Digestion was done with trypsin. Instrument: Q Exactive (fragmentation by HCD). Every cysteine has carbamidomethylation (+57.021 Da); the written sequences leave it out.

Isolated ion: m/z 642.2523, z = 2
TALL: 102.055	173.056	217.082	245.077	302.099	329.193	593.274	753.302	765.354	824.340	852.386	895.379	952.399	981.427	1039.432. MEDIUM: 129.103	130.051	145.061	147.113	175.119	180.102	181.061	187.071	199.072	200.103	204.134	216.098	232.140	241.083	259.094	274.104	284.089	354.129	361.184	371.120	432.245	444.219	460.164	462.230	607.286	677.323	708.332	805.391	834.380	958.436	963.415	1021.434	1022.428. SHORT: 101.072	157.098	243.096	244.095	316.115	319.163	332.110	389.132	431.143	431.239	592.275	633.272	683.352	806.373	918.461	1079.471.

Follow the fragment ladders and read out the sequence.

The precursor appears at m/z 642.2523 with charge 2+; its neutral mass is 1282.490 Da.

y fragments, read from the C-terminus, starting with one water and one proton (19.018):
y1 175.119: +156.101 = R
y2 232.140: +57.021 = G
y3 361.184: +129.044 = E
y4 462.230: +101.046 = T
y5 593.274: +131.044 = M
y6 753.302: +160.028 = C(+57.02)
y7 824.340: +71.038 = A
y8 895.379: +71.039 = A
y9 952.399: +57.020 = G
y10 1039.432: +87.033 = S
What is left from the last y ion to MH+: 244.07 = a gap that fits D + E (order open)

From a start of one proton (1.007), the b ions read from the N-terminal end:
b2 245.077: +244.070 = a gap that fits D + E, or M(+15.99) + P (order open)
b3 332.110: +87.033 = S
b4 389.132: +57.022 = G
b5 460.164: +71.032 = A

Putting the steps together: {244.070}SGAACMTEGR. This is not a full sequence.

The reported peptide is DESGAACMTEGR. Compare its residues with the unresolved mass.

244.070: DE, 244.070 by calculation
The peptide's calculated mass is 1282.492 Da.

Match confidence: 99%
Peak annotations:
- y1, 175.119
- y2, 232.140
- y3, 361.184
- y4, 462.230
- y5, 593.274
- y6, 753.302
- y7, 824.340
- y8, 895.379
- y9, 952.399
- y10, 1039.432
- b2, 245.077
- b3, 332.110
- b4, 389.132
- b5, 460.164
- y4-H2O, 444.219
- b4-H2O, 371.120
- a2, 217.082
- internal SG, 145.061
- internal EG, 187.071
- internal GAA, 200.103
- internal SGA, 216.098
- internal ESG, 274.104
- imm E, 102.055